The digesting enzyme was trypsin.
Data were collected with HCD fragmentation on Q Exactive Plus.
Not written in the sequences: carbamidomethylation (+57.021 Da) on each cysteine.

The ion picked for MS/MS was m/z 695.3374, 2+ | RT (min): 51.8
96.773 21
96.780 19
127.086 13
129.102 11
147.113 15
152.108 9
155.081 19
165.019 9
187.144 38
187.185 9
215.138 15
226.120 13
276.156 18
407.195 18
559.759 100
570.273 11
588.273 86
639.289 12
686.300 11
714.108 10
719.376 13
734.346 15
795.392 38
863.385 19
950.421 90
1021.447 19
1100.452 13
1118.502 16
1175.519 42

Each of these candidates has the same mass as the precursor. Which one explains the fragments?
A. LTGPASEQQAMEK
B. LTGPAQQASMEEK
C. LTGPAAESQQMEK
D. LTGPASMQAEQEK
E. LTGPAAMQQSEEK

Which one? A, LTGPASEQQAMEK.

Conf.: confident, 99%
Ions assigned: y(1) (147.113) | y(2) (276.156) | y(3) (407.195) | y(6) (734.346) | y(7) (863.385) | y(8) (950.421) | y(9) (1021.447) | y(10) (1118.502) | y(10)(2+) (559.759) | y(11) (1175.519) | y(11)(2+) (588.273) | b(2) (215.138) | y(1)-18 (129.102) | a(2) (187.144) | int(GP-28) (127.086) | int(GP) (155.081) | int(GPA) (226.120)